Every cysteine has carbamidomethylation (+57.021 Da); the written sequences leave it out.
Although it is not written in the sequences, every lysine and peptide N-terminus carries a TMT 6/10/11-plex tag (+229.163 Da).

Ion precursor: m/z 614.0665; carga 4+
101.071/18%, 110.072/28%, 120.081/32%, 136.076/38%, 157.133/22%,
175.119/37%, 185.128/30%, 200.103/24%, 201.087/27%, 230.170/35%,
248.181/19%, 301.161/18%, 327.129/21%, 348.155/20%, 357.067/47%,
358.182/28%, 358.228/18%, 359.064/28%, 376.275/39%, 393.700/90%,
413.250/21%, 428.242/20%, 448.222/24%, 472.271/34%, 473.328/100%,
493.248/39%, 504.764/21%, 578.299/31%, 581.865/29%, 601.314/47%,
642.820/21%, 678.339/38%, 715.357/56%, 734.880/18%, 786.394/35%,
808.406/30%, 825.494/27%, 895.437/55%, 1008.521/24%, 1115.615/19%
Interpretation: QNENAQALAEFLSGHPNVER (prob. 99%)
PTMs: only the fixed ones | Molecular formula: C102[13C]4H166N31[15N]O35 | Precursor mass error: +2.9 ppm | Share of listed intensity explained: 56% | Residues whose order the peaks leave open: Q6-A7, G14-E19
Assigned peaks:
- imm(Q), 101.07
- imm(H), 110.07
- imm(F), 120.08
- internal AL-28, 157.13
- y1, 175.12
- internal AL, 185.13
- internal AQ, 200.10
- internal AE, 201.09
- intact tag, 230.17
- internal AEF, 348.16
- b1, 358.23
- y8^2, 448.22
- b2, 472.27
- y9^2, 504.76
- y10^2, 578.30
- b3, 601.31
- y11^2, 642.82
- y12^2, 678.34
- b4, 715.36
- y13^2, 734.88
- b5, 786.39
- y7, 808.41
- y8, 895.44
- y9, 1008.52

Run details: Source species: Oceanidesulfovibrio marinus. Sample details: run type: fraction series; strain: CS1; material: cells. Cleavage enzyme: trypsin. Fragmentation: HCD; instrument: Q Exactive Plus.